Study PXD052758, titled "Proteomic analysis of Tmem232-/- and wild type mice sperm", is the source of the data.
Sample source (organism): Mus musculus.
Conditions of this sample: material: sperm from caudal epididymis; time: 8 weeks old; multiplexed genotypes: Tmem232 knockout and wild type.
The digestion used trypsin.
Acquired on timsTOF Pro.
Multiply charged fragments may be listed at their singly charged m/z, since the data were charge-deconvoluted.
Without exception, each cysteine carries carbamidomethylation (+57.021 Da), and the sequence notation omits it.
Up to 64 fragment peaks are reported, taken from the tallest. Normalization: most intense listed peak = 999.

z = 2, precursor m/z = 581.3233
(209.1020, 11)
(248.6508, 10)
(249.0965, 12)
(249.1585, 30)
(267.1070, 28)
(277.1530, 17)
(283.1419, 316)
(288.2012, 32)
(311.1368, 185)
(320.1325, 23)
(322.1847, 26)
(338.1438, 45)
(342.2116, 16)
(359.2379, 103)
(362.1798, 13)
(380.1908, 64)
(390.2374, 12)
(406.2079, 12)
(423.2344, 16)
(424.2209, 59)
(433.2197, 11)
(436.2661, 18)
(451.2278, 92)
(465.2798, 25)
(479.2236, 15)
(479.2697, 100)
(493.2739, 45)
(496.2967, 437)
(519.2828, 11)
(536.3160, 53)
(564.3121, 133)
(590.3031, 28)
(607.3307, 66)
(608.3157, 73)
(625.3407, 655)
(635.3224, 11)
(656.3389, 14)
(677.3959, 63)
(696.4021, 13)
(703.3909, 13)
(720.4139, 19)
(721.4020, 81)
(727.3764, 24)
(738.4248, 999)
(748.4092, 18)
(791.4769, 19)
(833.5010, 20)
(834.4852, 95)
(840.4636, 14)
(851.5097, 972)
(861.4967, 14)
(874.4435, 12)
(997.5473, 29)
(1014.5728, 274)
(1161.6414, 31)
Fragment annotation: y(6) = 738.4248; y(7) = 851.5097; y(5) = 625.3407; y(4) = 496.2967; a(2) = 283.1419; y(8) = 1014.5728; b(2) = 311.1368; y(3) = 359.2379; y(4)-NH3 = 479.2697; y(7)-NH3 = 834.4852; int. LEHA = 451.2278; y(6)-NH3 = 721.4020; y(5)-NH3 = 608.3157; y(5)-H2O = 607.3307; int. LEH = 380.1908; b(3) = 424.2209; int. EHA = 338.1438; int. LLEH = 493.2739; y(2) = 288.2012; precursor = 1161.6414; int. YL-CO = 249.1585; y(8)-NH3 = 997.5473; int. EH = 267.1070; int. HAI = 322.1847; int. EHA-H2O = 320.1325; y(7)-H2O = 833.5010; y(6)-H2O = 720.4139; int. YL = 277.1530; y(3)-NH3 = 342.2116; int. LEH-H2O = 362.1798; int. EH-H2O = 249.0965; int. YLL = 390.2374; b(3)-H2O = 406.2079; b(7) = 874.4435; int. HA = 209.1020; int. YLLE = 519.2828; y(4)^2+ = 248.6508
What it could be:
1) FYLLEHAIR (confidence 99%)
PTMs: none | Calculated monoisotopic mass: 1160.6342 Da | Explained intensity: 91% | Cleavages seen: 7 of 8 | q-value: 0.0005 | Observed mass: 1160.632 Da | Stretches of unproven order: I8-R9